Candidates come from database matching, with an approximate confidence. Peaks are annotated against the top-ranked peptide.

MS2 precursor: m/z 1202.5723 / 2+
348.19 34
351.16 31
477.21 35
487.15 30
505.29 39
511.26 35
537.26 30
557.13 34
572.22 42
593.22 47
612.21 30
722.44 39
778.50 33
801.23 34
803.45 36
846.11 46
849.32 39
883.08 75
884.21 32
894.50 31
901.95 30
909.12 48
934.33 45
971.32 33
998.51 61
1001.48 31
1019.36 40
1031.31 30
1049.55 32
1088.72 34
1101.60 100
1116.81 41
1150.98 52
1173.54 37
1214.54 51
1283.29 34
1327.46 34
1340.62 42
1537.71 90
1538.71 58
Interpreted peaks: y(4) (477.21) | y(7) (778.50) | y(9) (998.51) | y(11) (1214.54) | y(12) (1327.46) | y(14) (1537.71) | b(6)-H2O (557.13) | b(8)-H2O (849.32) | y(14) isotope (1538.71)
Possible peptides:
* ELGSGMEYPILSEGYSLTSNTR (90%)
Modifications: none
Chemical formula: C103H162N26O38S
Matched intensity: 26%
Bond coverage: 6 of 21
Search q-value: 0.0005
Protein: Ribonuclease, Rne/Rng family (Tery_0483, Q118Y5)
Protein's organism: Trichodesmium erythraeum
Stretches of unproven order: E1-Y8, P9-I10, S12-E13, G14-Y15, S16-T18, S19-R22

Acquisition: The sample originates from Trichodesmium erythraeum IMS101. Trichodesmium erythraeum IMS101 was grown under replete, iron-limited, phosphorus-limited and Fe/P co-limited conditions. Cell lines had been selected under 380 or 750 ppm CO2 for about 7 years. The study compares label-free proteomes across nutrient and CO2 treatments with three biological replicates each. Experimental condition: strain: IMS101. The digesting enzyme was trypsin. These spectra were measured on Orbitrap Fusion. MS2 resolution: low (0.5 m/z tolerance).